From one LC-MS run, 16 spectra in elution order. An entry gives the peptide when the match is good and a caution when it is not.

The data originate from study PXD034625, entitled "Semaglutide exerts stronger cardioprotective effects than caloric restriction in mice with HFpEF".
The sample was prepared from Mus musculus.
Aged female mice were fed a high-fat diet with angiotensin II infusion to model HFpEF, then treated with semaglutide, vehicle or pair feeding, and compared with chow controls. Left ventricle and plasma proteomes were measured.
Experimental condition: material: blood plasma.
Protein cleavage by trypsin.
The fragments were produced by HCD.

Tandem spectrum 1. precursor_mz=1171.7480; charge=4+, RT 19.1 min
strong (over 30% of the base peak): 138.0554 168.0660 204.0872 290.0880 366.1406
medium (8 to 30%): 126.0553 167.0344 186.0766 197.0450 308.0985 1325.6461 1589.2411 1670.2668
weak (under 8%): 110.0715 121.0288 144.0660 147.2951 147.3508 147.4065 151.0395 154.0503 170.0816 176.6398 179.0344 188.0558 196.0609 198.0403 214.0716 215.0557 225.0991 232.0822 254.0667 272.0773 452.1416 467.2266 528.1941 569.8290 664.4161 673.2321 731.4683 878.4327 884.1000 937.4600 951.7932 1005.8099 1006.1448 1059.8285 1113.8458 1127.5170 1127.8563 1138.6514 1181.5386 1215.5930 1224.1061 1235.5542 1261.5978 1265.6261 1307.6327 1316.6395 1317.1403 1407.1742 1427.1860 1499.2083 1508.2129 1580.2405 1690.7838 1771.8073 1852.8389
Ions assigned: 110.0715 -> immonium H, 138.0554 -> HexNAc fragment oxonium, 144.0660 -> HexNAc fragment oxonium, 168.0660 -> HexNAc-2H2O oxonium, 186.0766 -> HexNAc-H2O oxonium, 204.0872 -> HexNAc oxonium, 225.0991 -> b2, 290.0880 -> NeuGc-H2O oxonium, 308.0985 -> NeuGc oxonium, 366.1406 -> HexHexNAc oxonium, 467.2266 -> b4, 528.1941 -> Hex2HexNAc oxonium, 569.8290 -> y9++, 664.4161 -> y5, 884.1000 -> Y1+++, 951.7932 -> Y2+++, 1005.8099 -> Y3+++, 1006.1448 -> Y3+++ M+1, 1059.8285 -> Y4+++, 1113.8458 -> Y5+++, 1138.6514 -> y9, 1224.1061 -> Y0++, 1325.6461 -> Y1++, 1427.1860 -> Y2++, 1508.2129 -> Y3++, 1589.2411 -> Y4++, 1670.2668 -> Y5++
Assignment: HSIEHFNN(+2236.76)NTDHSHLFTLRK, high

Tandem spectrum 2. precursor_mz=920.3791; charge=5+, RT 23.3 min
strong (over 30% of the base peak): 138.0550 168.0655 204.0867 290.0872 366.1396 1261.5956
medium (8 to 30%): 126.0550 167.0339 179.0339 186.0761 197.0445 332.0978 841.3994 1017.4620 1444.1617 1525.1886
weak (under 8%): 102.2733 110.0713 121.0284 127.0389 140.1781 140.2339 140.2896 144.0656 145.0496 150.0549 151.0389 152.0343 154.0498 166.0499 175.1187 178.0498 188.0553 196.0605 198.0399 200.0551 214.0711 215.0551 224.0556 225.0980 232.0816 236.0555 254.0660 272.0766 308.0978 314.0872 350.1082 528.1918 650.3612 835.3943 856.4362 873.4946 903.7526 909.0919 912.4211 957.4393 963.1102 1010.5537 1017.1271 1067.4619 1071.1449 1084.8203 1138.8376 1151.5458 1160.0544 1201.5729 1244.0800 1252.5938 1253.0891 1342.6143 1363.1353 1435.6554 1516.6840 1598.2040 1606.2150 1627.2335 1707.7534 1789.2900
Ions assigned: 110.0713 -> immonium H, 138.0550 -> HexNAc fragment oxonium, 144.0656 -> HexNAc fragment oxonium, 168.0655 -> HexNAc-2H2O oxonium, 175.1187 -> y1, 186.0761 -> HexNAc-H2O oxonium, 204.0867 -> HexNAc oxonium, 225.0980 -> b2, 290.0872 -> NeuGc-H2O oxonium, 308.0978 -> NeuGc oxonium, 366.1396 -> HexHexNAc oxonium, 528.1918 -> Hex2HexNAc oxonium, 841.3994 -> Y1+++, 873.4946 -> y7, 909.0919 -> Y2+++, 963.1102 -> Y3+++, 1010.5537 -> y8, 1017.1271 -> Y4+++, 1017.4620 -> Y4+++ M+1, 1071.1449 -> Y5+++, 1160.0544 -> Y0++, 1261.5956 -> Y1++, 1363.1353 -> Y2++, 1444.1617 -> Y3++, 1525.1886 -> Y4++, 1606.2150 -> Y5++
Assignment: HSIEHFNN(+2277.79)NTDHSHLFTLR via the M+1 peak, high

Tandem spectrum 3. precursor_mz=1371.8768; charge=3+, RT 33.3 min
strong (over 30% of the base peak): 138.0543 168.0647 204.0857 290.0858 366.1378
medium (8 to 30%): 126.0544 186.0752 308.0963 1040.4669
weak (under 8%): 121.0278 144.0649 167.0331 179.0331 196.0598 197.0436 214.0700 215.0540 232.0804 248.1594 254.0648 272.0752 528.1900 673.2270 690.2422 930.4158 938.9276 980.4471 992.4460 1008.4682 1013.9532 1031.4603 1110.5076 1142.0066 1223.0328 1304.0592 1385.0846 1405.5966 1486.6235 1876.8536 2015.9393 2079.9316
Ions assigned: no ion series assigned
Assignment: unknown

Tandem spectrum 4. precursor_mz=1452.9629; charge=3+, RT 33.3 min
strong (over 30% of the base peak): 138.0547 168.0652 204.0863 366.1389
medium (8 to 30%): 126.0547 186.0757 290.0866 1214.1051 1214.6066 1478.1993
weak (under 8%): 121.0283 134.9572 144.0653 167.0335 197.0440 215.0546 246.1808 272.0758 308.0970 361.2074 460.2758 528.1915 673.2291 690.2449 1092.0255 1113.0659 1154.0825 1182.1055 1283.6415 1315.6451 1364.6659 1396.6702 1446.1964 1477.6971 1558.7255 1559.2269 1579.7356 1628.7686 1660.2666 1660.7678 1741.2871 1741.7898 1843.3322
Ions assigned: no ion series assigned
Assignment: unassigned

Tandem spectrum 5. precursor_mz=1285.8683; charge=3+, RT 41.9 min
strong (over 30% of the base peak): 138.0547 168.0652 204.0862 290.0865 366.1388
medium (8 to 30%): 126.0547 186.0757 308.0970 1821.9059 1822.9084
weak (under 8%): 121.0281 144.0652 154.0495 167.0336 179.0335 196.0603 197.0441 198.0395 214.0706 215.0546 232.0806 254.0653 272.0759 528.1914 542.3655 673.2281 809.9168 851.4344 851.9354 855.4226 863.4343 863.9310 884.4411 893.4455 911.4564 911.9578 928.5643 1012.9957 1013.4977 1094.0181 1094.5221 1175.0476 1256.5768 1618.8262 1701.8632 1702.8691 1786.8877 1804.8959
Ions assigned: no ion series assigned
Assignment: unidentified

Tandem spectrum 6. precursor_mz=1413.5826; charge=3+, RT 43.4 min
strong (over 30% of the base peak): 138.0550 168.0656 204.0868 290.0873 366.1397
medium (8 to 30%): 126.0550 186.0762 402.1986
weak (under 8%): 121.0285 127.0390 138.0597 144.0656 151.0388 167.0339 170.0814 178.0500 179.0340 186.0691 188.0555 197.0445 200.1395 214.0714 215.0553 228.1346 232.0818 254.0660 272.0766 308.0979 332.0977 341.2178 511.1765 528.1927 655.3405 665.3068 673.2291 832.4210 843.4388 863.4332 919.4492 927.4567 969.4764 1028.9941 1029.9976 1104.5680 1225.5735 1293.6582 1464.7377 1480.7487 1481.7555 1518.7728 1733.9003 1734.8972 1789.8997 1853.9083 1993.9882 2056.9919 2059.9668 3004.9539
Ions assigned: 138.0550 -> HexNAc fragment oxonium, 144.0656 -> HexNAc fragment oxonium, 168.0656 -> HexNAc-2H2O oxonium, 186.0762 -> HexNAc-H2O oxonium, 200.1395 -> a2, 204.0868 -> HexNAc oxonium, 228.1346 -> b2, 341.2178 -> b3, 366.1397 -> HexHexNAc oxonium, 528.1927 -> Hex2HexNAc oxonium, 832.4210 -> b7, 919.4492 -> b8, 927.4567 -> Y0++, 1028.9941 -> Y1++, 1853.9083 -> Y0, 2056.9919 -> Y1
Assignment: NLINDYVSNQTQGM(+15.99)IK plus an N-glycan near 2385 Da; its composition is open, high

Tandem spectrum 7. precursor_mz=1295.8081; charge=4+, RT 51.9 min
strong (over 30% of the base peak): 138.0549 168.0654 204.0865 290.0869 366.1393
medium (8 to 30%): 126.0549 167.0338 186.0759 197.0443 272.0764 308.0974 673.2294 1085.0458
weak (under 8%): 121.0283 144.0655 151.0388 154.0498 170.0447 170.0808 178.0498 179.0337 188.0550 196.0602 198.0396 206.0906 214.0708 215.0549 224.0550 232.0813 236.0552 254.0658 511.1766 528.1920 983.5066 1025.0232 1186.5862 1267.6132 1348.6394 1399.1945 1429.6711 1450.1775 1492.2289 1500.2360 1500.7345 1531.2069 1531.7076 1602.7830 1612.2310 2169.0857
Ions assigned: no ion series assigned
Assignment: no confident match

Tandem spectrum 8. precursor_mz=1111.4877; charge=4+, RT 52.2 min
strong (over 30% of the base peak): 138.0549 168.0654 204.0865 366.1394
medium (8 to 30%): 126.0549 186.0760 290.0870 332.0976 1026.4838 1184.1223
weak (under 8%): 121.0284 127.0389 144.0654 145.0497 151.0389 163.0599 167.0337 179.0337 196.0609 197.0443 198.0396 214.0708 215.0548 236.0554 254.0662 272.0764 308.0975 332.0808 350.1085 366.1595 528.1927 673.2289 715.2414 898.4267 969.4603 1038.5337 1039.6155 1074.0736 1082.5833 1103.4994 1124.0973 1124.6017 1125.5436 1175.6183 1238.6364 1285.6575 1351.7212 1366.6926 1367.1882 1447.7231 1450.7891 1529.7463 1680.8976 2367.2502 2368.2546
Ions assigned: 138.0549 -> HexNAc fragment oxonium, 144.0654 -> HexNAc fragment oxonium, 168.0654 -> HexNAc-2H2O oxonium, 186.0760 -> HexNAc-H2O oxonium, 204.0865 -> HexNAc oxonium, 290.0870 -> NeuGc-H2O oxonium, 308.0975 -> NeuGc oxonium, 366.1394 -> HexHexNAc oxonium, 528.1927 -> Hex2HexNAc oxonium, 898.4267 -> y8, 969.4603 -> y9, 1026.4838 -> y10, 1039.6155 -> b10, 1082.5833 -> Y0++, 1125.5436 -> y11, 1184.1223 -> Y1++, 1238.6364 -> y12, 1285.6575 -> Y2++, 1351.7212 -> y13, 1366.6926 -> Y3++, 1367.1882 -> Y3++ M+1, 1447.7231 -> Y4++, 1450.7891 -> y14, 2367.2502 -> Y1, 2368.2546 -> Y1 M+1
Assignment: VN(+2277.79)GTLTQVLLVGAPTHDDVSK via the M+1 peak, high

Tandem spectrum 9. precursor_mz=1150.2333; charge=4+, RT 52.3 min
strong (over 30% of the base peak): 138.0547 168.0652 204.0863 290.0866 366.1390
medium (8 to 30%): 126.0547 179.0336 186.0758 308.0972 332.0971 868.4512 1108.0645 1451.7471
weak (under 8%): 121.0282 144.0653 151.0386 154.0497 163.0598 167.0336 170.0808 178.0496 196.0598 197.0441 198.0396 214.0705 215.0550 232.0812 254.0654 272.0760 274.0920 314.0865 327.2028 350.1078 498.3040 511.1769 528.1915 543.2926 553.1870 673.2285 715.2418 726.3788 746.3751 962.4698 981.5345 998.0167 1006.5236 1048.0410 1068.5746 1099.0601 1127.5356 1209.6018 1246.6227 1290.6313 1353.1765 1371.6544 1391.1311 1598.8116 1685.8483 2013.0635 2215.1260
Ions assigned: 138.0547 -> HexNAc fragment oxonium, 144.0653 -> HexNAc fragment oxonium, 168.0652 -> HexNAc-2H2O oxonium, 186.0758 -> HexNAc-H2O oxonium, 204.0863 -> HexNAc oxonium, 290.0866 -> NeuGc-H2O oxonium, 308.0972 -> NeuGc oxonium, 327.2028 -> b3, 366.1390 -> HexHexNAc oxonium, 498.3040 -> y4, 528.1915 -> Hex2HexNAc oxonium, 543.2926 -> b5-H2O, 726.3788 -> y14++, 868.4512 -> y8, 981.5345 -> y9, 1006.5236 -> Y0++, 1068.5746 -> y10, 1108.0645 -> Y1++, 1209.6018 -> Y2++, 1290.6313 -> Y3++, 1371.6544 -> Y4++, 1451.7471 -> y14, 1598.8116 -> y15, 1685.8483 -> y16, 2215.1260 -> Y1
Assignment: VNLSFPSAQSLPASDTHLK carrying about 2586 Da of N-glycan of unsettled composition, high

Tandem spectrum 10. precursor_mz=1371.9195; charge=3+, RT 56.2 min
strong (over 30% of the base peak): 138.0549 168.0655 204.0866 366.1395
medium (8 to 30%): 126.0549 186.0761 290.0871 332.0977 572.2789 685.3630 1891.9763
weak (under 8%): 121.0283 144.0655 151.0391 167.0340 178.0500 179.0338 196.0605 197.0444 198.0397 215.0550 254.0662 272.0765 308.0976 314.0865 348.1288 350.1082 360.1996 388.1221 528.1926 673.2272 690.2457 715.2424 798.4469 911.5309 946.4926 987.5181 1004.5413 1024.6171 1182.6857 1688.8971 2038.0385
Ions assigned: 138.0549 -> HexNAc fragment oxonium, 144.0655 -> HexNAc fragment oxonium, 168.0655 -> HexNAc-2H2O oxonium, 186.0761 -> HexNAc-H2O oxonium, 204.0866 -> HexNAc oxonium, 290.0871 -> NeuGc-H2O oxonium, 308.0976 -> NeuGc oxonium, 360.1996 -> y3, 366.1395 -> HexHexNAc oxonium, 528.1926 -> Hex2HexNAc oxonium, 572.2789 -> y5, 685.3630 -> y6, 798.4469 -> y7, 911.5309 -> y8, 946.4926 -> Y1++, 987.5181 -> b10-NH3, 1004.5413 -> b10, 1024.6171 -> y9, 1182.6857 -> y11, 1688.8971 -> Y0, 1891.9763 -> Y1, 2038.0385 -> Y1+Fuc
Assignment: YTGN(+2423.85)ASALLILPDQGR via the M+1 peak, high

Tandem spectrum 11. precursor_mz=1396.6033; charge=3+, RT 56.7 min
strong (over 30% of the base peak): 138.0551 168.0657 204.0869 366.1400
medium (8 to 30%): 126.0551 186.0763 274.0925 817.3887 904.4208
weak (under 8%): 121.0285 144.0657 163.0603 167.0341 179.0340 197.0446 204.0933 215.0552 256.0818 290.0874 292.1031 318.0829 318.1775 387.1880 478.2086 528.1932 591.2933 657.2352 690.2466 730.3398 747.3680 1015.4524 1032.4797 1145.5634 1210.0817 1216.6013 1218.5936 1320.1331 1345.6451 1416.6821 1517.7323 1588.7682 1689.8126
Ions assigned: 138.0551 -> HexNAc fragment oxonium, 144.0657 -> HexNAc fragment oxonium, 168.0657 -> HexNAc-2H2O oxonium, 186.0763 -> HexNAc-H2O oxonium, 204.0869 -> HexNAc oxonium, 274.0925 -> NeuAc-H2O oxonium, 292.1031 -> NeuAc oxonium, 318.1775 -> y3, 366.1400 -> HexHexNAc oxonium, 387.1880 -> b4, 478.2086 -> y4, 528.1932 -> Hex2HexNAc oxonium, 591.2933 -> y5, 657.2352 -> HexHexNAcNeuAc oxonium, 730.3398 -> b7-NH3, 747.3680 -> b7, 817.3887 -> y7, 904.4208 -> y8, 1015.4524 -> y9-NH3, 1032.4797 -> y9, 1145.5634 -> y10, 1216.6013 -> y11, 1218.5936 -> Y0++, 1320.1331 -> Y1++, 1345.6451 -> y12, 1416.6821 -> y13, 1517.7323 -> y14, 1588.7682 -> y15, 1689.8126 -> y16
Assignment: SLGEVN(+1751.62)FTATAEALQSPELC(+57.02)GNK, high

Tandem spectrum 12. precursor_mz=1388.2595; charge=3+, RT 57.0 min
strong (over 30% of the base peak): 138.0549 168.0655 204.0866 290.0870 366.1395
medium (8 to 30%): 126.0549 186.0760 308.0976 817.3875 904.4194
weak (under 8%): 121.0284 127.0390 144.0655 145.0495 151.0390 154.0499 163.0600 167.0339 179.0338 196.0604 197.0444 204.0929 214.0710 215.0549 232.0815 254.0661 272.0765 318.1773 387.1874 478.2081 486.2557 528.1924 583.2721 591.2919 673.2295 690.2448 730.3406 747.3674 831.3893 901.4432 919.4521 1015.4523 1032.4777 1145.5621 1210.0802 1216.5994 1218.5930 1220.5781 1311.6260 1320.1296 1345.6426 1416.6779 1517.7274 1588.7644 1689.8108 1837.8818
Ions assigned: 138.0549 -> HexNAc fragment oxonium, 144.0655 -> HexNAc fragment oxonium, 168.0655 -> HexNAc-2H2O oxonium, 186.0760 -> HexNAc-H2O oxonium, 204.0866 -> HexNAc oxonium, 290.0870 -> NeuGc-H2O oxonium, 308.0976 -> NeuGc oxonium, 318.1773 -> y3, 366.1395 -> HexHexNAc oxonium, 387.1874 -> b4, 478.2081 -> y4, 486.2557 -> b5, 528.1924 -> Hex2HexNAc oxonium, 583.2721 -> b6-NH3, 591.2919 -> y5, 730.3406 -> b7-NH3, 747.3674 -> b7, 817.3875 -> y7, 831.3893 -> b8-NH3, 901.4432 -> b9-H2O, 904.4194 -> y8, 919.4521 -> b9, 1015.4523 -> y9-NH3, 1032.4777 -> y9, 1145.5621 -> y10, 1216.5994 -> y11, 1218.5930 -> Y0++, 1220.5781 -> b12, 1320.1296 -> Y1++, 1345.6426 -> y12, 1416.6779 -> y13, 1517.7274 -> y14, 1588.7644 -> y15, 1689.8108 -> y16
Assignment: SLGEVN(+1726.59)FTATAEALQSPELC(+57.02)GNK, high

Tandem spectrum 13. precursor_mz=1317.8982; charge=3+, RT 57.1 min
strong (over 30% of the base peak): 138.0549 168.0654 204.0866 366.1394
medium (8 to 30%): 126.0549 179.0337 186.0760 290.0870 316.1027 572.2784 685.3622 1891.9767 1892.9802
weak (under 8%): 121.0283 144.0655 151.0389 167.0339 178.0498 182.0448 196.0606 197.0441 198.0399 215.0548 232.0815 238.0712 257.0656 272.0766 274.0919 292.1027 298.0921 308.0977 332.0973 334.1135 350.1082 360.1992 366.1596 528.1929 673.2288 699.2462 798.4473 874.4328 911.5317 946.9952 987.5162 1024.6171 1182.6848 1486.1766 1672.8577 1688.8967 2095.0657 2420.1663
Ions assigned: 138.0549 -> HexNAc fragment oxonium, 144.0655 -> HexNAc fragment oxonium, 168.0654 -> HexNAc-2H2O oxonium, 186.0760 -> HexNAc-H2O oxonium, 204.0866 -> HexNAc oxonium, 274.0919 -> NeuAc-H2O oxonium, 290.0870 -> NeuGc-H2O oxonium, 292.1027 -> NeuAc oxonium, 308.0977 -> NeuGc oxonium, 360.1992 -> y3, 366.1394 -> HexHexNAc oxonium, 528.1929 -> Hex2HexNAc oxonium, 572.2784 -> y5, 685.3622 -> y6, 798.4473 -> y7, 874.4328 -> b9-NH3, 911.5317 -> y8, 987.5162 -> b10-NH3, 1024.6171 -> y9, 1182.6848 -> y11, 1688.8967 -> Y0, 1891.9767 -> Y1, 1892.9802 -> Y1 M+1, 2095.0657 -> Y2
Assignment: YTGN(+2261.79)ASALLILPDQGR via the M+1 peak, high

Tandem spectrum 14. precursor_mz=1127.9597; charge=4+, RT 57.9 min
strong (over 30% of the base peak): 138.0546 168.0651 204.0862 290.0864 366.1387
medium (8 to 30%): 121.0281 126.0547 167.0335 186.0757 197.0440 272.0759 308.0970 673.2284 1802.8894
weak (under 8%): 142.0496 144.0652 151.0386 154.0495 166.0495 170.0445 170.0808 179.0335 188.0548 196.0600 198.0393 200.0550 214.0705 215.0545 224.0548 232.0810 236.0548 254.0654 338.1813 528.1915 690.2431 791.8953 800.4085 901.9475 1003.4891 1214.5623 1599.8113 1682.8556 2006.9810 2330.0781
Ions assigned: no ion series assigned
Assignment: no confident match

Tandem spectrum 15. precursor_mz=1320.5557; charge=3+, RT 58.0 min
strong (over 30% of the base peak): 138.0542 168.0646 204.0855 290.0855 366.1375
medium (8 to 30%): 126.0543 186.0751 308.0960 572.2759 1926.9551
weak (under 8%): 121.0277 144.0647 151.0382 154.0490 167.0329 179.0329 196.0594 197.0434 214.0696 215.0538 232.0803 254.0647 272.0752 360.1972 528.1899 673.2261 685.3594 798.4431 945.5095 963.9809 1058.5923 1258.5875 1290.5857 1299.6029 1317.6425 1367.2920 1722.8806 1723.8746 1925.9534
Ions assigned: 138.0542 -> HexNAc fragment oxonium, 144.0647 -> HexNAc fragment oxonium, 168.0646 -> HexNAc-2H2O oxonium, 186.0751 -> HexNAc-H2O oxonium, 204.0855 -> HexNAc oxonium, 290.0855 -> NeuGc-H2O oxonium, 308.0960 -> NeuGc oxonium, 360.1972 -> y3, 366.1375 -> HexHexNAc oxonium, 528.1899 -> Hex2HexNAc oxonium, 572.2759 -> y5, 685.3594 -> y6, 798.4431 -> y7, 945.5095 -> y8, 1058.5923 -> y9, 1722.8806 -> Y0, 1723.8746 -> Y0 M+1, 1925.9534 -> Y1, 1926.9551 -> Y1 M+1
Assignment: YTGN(+2236.76)ASALFILPDQGR, high

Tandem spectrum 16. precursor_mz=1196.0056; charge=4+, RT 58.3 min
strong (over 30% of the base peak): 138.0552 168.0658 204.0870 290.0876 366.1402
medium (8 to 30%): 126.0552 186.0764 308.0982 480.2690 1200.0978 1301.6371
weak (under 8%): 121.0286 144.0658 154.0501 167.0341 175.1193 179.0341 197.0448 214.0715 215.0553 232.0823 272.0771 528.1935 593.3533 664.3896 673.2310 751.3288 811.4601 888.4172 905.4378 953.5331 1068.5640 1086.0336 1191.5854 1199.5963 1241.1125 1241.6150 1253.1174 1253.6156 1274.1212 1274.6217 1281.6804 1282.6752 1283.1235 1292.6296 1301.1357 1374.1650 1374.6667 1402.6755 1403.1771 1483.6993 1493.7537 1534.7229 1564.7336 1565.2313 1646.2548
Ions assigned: 138.0552 -> HexNAc fragment oxonium, 144.0658 -> HexNAc fragment oxonium, 168.0658 -> HexNAc-2H2O oxonium, 175.1193 -> y1, 186.0764 -> HexNAc-H2O oxonium, 204.0870 -> HexNAc oxonium, 290.0876 -> NeuGc-H2O oxonium, 308.0982 -> NeuGc oxonium, 366.1402 -> HexHexNAc oxonium, 480.2690 -> y4, 528.1935 -> Hex2HexNAc oxonium, 593.3533 -> y5, 664.3896 -> y6, 811.4601 -> y7, 888.4172 -> b9-NH3, 905.4378 -> b9, 953.5331 -> y9, 1068.5640 -> y10, 1086.0336 -> y21++, 1199.5963 -> Y0++, 1200.0978 -> Y0++ M+1, 1281.6804 -> y12, 1282.6752 -> y12 M+1, 1301.1357 -> Y1++, 1301.6371 -> Y1++ M+1, 1374.1650 -> Y1+Fuc++, 1374.6667 -> Y1+Fuc++ M+1, 1402.6755 -> Y2++, 1403.1771 -> Y2++ M+1, 1483.6993 -> Y3++, 1493.7537 -> y14, 1564.7336 -> Y4++, 1565.2313 -> Y4++ M+1
Assignment: N(+2382.82)ISEGFSGIPDNVDAAFALPAHR, high